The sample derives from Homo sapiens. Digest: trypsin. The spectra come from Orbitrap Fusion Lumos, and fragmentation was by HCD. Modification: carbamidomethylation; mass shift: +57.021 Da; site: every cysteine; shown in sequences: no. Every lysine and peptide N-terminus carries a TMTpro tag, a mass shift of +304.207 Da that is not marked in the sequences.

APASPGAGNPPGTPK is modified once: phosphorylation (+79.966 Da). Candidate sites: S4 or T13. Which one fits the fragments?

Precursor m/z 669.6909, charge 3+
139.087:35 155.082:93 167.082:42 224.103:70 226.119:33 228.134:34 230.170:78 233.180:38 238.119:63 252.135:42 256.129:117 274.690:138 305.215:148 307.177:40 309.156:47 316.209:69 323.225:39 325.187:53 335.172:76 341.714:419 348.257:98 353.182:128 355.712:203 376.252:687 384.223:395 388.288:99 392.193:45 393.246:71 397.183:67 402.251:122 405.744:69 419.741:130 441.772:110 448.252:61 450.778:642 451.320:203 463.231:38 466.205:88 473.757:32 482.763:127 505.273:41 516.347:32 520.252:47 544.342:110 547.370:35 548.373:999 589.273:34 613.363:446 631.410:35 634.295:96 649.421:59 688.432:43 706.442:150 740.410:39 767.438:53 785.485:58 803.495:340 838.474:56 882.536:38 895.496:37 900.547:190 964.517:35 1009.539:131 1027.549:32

The modification is assigned to S4: APAS(+79.97)PGAGNPPGTPK. When tested against y_6^2 at 450.778, y_5 at 803.495 and y_6 at 900.547, the placement at S4 holds and the placement at T13 does not.

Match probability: 99%
Fragment annotation: int. PG = 155.082 | int. PGA = 226.119 | int. PGT-18 = 238.119 | int. PPG = 252.135 | int. PGT = 256.129 | y_2^2 = 274.690 | tag ion = 305.215 | int. NPP = 309.156 | y_3-18^2 = 316.209 | a_1 = 348.257 | int. PPGT = 353.182 | b_1 = 376.252 | y_5-18^2 = 393.246 | int. PGAGN = 397.183 | y_5^2 = 402.251 | y_6-18^2 = 441.772 | y_6^2 = 450.778 | y_1 = 451.320 | a_3 = 516.347 | b_3 = 544.342 | y_2 = 548.373 | b_4-98 = 613.363 | y_3-18 = 631.410 | y_3 = 649.421 | y_4-18 = 688.432 | y_4 = 706.442 | b_6-98 = 767.438 | y_5-18 = 785.485 | y_5 = 803.495 | b_7-98 = 838.474 | y_6-18 = 882.536 | b_8-98 = 895.496 | y_6 = 900.547 | b_9-98 = 1009.539